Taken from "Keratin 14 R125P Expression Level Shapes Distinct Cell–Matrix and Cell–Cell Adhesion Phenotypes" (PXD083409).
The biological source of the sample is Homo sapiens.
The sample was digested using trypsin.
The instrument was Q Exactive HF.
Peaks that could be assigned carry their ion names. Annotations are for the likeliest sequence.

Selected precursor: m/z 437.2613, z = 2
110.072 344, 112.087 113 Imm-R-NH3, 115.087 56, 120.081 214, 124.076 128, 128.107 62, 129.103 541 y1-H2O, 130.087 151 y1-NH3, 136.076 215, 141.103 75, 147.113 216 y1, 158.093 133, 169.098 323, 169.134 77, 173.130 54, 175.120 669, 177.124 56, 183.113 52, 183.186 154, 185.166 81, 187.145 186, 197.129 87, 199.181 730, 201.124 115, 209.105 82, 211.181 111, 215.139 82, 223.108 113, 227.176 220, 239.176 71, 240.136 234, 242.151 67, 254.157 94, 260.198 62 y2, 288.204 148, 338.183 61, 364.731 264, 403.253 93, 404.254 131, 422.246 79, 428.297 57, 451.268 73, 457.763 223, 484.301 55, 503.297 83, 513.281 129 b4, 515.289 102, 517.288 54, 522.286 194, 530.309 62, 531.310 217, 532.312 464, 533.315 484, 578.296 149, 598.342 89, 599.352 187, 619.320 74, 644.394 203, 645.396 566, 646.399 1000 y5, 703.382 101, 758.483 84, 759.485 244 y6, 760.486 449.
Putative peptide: NLRETLK
Confidence: very likely
Mods: none; Formula: C37H68N12O12; Theoretical neutral mass: 872.5080 Da; Intensity explained: 20%; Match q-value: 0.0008; Protein match: Ras-specific guanine nucleotide-releasing factor 2 (RASGRF2, O14827); Position in protein: 1138-1144; Precursor neutral mass: 872.508 Da